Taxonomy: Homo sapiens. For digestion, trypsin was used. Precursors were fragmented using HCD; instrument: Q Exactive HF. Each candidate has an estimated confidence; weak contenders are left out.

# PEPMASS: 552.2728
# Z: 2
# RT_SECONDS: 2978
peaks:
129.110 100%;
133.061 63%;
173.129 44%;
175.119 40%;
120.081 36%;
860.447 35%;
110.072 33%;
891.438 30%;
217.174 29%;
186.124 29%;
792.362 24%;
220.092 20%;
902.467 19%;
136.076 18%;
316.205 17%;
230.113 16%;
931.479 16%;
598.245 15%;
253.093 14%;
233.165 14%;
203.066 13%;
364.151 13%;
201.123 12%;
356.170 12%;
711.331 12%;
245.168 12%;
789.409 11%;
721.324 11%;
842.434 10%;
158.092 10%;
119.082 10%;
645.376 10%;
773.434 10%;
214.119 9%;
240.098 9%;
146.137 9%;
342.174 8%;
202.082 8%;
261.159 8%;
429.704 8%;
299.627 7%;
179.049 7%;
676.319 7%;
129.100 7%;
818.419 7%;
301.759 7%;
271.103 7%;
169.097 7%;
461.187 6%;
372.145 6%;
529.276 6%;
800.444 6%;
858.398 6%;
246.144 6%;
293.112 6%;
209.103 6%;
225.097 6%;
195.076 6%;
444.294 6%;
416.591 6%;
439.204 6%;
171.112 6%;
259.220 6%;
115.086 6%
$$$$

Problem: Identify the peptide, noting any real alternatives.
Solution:
  DHHAHLFLN (99%)

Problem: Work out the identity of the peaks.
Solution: 110.072 immonium H, 120.081 immonium F, 133.061 y1, 225.097 a2, 246.144 y2, 253.093 b2, 299.627 b5++, 356.170 b6++, 372.145 b3-H2O, 429.704 b7++, 461.187 b4, 598.245 b5, 711.331 b6, 858.398 b7

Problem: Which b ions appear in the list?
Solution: b2, b4, b5, b6 and b7.

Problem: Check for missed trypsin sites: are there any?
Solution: Count: 0.

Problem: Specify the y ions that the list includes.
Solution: y1 and y2.